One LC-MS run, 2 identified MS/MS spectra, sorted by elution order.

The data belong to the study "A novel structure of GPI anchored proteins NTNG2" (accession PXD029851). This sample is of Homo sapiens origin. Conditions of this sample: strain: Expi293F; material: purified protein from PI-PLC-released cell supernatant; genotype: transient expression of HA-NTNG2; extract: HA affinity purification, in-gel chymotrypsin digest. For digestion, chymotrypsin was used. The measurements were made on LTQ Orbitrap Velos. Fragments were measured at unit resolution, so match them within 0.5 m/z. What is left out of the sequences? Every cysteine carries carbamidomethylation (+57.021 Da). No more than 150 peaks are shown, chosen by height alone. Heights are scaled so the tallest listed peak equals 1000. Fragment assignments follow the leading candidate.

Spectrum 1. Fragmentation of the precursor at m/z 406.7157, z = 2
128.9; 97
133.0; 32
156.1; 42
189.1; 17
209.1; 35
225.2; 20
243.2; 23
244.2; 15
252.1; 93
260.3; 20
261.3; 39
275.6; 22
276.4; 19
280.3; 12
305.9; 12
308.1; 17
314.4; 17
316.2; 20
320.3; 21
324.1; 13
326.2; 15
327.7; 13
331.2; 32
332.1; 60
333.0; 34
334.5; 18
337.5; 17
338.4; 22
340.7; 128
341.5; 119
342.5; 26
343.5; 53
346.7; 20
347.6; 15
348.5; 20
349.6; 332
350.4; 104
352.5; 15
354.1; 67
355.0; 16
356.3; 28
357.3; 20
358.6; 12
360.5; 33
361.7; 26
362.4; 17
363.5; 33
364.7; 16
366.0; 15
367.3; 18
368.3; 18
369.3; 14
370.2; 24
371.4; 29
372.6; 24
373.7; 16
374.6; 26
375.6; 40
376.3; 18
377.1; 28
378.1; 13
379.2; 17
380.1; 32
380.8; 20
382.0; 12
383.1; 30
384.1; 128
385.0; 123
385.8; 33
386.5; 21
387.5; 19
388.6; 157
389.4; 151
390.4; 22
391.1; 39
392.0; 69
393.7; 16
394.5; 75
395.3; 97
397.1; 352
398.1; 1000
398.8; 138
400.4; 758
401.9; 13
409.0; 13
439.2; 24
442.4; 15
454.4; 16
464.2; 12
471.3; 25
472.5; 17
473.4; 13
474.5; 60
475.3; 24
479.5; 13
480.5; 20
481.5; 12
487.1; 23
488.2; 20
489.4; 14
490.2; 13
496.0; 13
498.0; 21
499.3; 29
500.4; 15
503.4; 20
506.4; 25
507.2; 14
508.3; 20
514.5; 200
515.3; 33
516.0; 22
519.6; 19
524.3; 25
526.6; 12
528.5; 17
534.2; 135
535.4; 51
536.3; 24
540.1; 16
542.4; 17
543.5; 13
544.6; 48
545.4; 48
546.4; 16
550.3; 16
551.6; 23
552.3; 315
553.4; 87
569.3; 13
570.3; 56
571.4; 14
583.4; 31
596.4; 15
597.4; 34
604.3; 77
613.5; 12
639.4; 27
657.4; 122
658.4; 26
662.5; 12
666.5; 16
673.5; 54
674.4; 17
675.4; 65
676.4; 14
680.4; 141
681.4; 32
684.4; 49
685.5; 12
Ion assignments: y1 +N = 133.0, y2 +K = 261.3, y5 +ETI = 604.3, y6 +A = 675.4, b2 +HA = 209.1, b4 +ET = 439.2, b5 +I = 552.3, b6 +K = 680.4, b6^2 = 340.7, y6-H2O = 657.4, b5-H2O = 534.2, precursor-H2O^2 = 398.1, b5-H2O iso1 = 535.4, b5 iso1 = 553.4, y6 iso1 = 676.4, b6 iso1 = 681.4
Putative IDs:
  HAETIKN (confidence 0.99)
Modifications: none; Organism: Homo sapiens; Measured neutral mass: 811.417 Da

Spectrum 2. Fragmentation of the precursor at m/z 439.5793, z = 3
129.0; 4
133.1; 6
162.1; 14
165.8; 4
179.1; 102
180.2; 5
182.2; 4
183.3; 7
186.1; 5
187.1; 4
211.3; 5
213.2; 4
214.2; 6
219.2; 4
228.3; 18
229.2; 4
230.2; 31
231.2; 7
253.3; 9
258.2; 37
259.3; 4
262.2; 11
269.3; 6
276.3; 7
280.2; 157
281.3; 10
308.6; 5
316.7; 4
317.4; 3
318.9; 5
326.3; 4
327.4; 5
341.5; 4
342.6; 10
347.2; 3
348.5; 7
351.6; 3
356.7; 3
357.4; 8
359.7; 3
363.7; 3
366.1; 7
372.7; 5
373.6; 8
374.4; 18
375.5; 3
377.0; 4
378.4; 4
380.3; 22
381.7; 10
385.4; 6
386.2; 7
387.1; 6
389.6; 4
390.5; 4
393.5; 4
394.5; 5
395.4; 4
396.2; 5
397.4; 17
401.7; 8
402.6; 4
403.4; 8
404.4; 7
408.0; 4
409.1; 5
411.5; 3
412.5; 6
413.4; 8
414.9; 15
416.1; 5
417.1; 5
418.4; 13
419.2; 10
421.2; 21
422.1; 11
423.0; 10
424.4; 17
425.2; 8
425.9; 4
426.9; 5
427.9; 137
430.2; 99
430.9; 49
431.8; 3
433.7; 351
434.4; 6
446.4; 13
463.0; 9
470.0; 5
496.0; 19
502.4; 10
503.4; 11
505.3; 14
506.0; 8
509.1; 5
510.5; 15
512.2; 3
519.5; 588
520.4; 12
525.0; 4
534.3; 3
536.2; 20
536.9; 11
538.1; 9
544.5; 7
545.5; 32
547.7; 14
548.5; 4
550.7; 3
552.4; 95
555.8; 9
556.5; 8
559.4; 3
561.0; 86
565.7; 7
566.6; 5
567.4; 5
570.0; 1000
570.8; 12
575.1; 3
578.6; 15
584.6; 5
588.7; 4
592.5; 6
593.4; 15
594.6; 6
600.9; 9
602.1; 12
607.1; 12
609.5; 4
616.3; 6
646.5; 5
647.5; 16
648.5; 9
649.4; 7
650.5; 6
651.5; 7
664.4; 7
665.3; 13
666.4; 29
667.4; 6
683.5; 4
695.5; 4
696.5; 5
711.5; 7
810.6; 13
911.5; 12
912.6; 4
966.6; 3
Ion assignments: y1 +C = 179.1, y2 +T = 280.2, y10^2 = 545.5, b10^2 = 519.5, b11^2 +T = 570.0, b11^3 = 380.3, b6-NH3 = 666.4, b11-H2O^2 = 561.0, precursor-H2O^3 = 433.7, b6-NH3 iso1 = 667.4
Putative IDs:
  VKVKVEPSGITC (confidence 0.99)
Modifications: only the fixed ones; Organism: Homo sapiens; Measured neutral mass: 1315.716 Da